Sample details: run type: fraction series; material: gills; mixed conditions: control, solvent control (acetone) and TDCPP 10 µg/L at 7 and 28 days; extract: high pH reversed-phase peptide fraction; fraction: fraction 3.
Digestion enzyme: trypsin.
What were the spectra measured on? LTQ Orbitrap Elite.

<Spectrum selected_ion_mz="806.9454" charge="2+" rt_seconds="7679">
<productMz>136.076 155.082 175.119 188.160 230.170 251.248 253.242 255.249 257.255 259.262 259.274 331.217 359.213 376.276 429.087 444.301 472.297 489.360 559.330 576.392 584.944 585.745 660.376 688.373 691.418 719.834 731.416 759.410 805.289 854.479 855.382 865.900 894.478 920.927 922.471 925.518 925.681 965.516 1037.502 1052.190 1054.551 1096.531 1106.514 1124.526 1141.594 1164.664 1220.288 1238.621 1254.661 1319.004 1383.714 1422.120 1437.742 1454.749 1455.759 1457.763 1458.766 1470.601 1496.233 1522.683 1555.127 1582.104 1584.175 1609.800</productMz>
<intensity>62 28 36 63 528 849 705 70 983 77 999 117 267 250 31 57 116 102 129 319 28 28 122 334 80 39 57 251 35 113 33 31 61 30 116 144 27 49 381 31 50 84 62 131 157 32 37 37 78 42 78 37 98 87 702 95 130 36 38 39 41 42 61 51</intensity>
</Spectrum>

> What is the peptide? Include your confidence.
  (+229.16)-ELSEAYDSLK(+229.16) (confidence 0.99)

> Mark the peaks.
136.076 is imm Y; 230.170 is tag ion; 331.217 is a1; 359.213 is b1; 376.276 is y1; 444.301 is a2; 472.297 is b2; 489.360 is y2; 559.330 is b3; 576.392 is y3; 660.376 is a4; 688.373 is b4; 691.418 is y4; 731.416 is a5; 759.410 is b5; 854.479 is y5; 894.478 is a6; 922.471 is b6; 925.518 is y6; 1037.502 is b7; 1096.531 is a8; 1106.514 is b8-H2O; 1124.526 is b8; 1141.594 is y8

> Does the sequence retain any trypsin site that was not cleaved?
There are none.

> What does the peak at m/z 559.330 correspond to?
The peak at m/z 559.330 belongs to b3, i.e. the first 3 residues (ELS), charge 1+.

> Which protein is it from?
SH3 domain-containing protein (MGAL_10B073607, A0A8B6HA24), residues 140 to 149 (other genes whose proteins hold it: 1).